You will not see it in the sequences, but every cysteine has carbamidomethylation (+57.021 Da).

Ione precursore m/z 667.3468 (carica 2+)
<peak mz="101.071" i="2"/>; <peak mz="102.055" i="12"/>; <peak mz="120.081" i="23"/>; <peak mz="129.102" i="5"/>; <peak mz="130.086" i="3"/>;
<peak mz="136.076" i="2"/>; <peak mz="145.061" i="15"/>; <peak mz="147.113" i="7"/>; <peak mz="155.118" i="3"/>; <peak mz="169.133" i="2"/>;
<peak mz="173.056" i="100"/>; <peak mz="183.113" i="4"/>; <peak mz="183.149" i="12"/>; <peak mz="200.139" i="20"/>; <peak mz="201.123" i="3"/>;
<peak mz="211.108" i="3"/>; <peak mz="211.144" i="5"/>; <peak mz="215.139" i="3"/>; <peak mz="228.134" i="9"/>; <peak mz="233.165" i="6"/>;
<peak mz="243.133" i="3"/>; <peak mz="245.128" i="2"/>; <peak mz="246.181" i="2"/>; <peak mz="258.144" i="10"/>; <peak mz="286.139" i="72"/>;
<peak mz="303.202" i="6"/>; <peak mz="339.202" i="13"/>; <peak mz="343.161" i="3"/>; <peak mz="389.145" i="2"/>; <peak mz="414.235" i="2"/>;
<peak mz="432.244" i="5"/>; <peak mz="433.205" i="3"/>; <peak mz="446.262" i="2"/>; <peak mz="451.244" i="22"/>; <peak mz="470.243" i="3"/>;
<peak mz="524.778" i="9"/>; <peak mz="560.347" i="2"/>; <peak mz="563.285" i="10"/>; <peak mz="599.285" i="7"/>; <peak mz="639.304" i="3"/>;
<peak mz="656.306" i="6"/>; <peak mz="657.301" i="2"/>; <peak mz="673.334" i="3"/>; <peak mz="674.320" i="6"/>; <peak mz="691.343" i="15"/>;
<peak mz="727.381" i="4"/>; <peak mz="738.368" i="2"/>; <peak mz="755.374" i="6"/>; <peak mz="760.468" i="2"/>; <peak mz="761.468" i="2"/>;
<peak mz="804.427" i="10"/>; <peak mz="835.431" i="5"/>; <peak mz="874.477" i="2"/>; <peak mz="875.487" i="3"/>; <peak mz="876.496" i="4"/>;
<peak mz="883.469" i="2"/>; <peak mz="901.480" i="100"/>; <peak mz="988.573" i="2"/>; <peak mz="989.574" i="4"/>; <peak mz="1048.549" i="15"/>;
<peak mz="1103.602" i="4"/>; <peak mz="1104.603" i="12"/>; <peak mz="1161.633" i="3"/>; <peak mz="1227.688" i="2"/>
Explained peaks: 101.071 = immonium Q; 102.055 = immonium E; 120.081 = immonium F; 129.102 = y1-H2O; 130.086 = y1-NH3; 145.061 = a1; 147.113 = y1; 173.056 = b1; 183.149 = int. PI-CO; 211.144 = int. PI; 245.128 = int. FP; 246.181 = y2; 258.144 = a2; 286.139 = b2; 303.202 = y3; 339.202 = int. PIQ; 414.235 = y4-H2O; 432.244 = y4; 433.205 = b3; 451.244 = y8^2; 470.243 = int. PIQM; 524.778 = y9^2; 563.285 = y5; 599.285 = int. PIQME; 656.306 = int. PIQMEG; 673.334 = y6-H2O; 674.320 = y6-NH3; 691.343 = y6; 804.427 = y7; 883.469 = y8-H2O; 901.480 = y8; 1048.549 = y9; 1161.633 = y10
Match: [Carbamyl]-ELFPIQMEGVK
Assignment confidence: 99%
Mass error: +3.2 ppm; Matched intensity: 80%; From protein: Mitochondrial import receptor subunit TOM40 homolog (TOMM40, O96008); Protein positions: 92-102; Organism: Homo sapiens; Observed mass: 1332.679 Da; Order not shown by the fragments: none

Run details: The sample originates from Homo sapiens. The sample: material: cell line; strain: KURAMOCHI. Digestion was done with trypsin. Note that fragmentation was by HCD.